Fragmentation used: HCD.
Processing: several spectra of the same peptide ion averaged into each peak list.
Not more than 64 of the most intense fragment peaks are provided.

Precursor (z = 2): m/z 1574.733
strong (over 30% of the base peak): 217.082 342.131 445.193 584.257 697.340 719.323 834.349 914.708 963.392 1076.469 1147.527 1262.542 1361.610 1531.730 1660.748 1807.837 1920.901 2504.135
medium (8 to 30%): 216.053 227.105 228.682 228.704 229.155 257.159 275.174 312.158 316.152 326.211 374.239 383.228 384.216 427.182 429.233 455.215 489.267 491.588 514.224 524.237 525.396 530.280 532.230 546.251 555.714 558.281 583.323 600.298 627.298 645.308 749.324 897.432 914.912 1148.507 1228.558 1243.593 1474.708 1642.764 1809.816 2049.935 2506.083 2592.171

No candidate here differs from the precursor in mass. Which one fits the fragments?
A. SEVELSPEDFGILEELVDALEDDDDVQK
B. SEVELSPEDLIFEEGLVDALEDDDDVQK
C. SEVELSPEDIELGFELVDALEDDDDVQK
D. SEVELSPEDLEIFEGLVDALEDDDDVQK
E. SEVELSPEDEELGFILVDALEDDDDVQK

Choose D, SEVELSPEDLEIFEGLVDALEDDDDVQK. Compare the matched b and y ions: 17 for A, 20 for B, 21 for C, 23 for D and 17 for E.

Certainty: 99%
Interpreted peaks: 217.082 (b2) | 227.105 (internal-PE) | 257.159 (y2-H2O) | 275.174 (y2) | 316.152 (b3) | 342.131 (internal-PED) | 374.239 (y3) | 427.182 (b4-H2O) | 429.233 (internal-VELS) | 445.193 (b4) | 455.215 (internal-PEDL) | 489.267 (y4) | 530.280 (a5) | 558.281 (b5) | 584.257 (internal-PEDLE) | 627.298 (b6-H2O) | 645.308 (b6) | 697.340 (internal-PEDLEI) | 719.323 (y6) | 834.349 (y7) | 963.392 (y8) | 1076.469 (y9) | 1147.527 (y10) | 1228.558 (b11) | 1243.593 (y22-H2O++) | 1262.542 (y11) | 1361.610 (y12) | 1474.708 (y13) | 1531.730 (y14) | 1642.764 (y15-H2O) | 1660.748 (y15) | 1807.837 (y16) | 1920.901 (y17) | 2049.935 (y18) | 2504.135 (y22)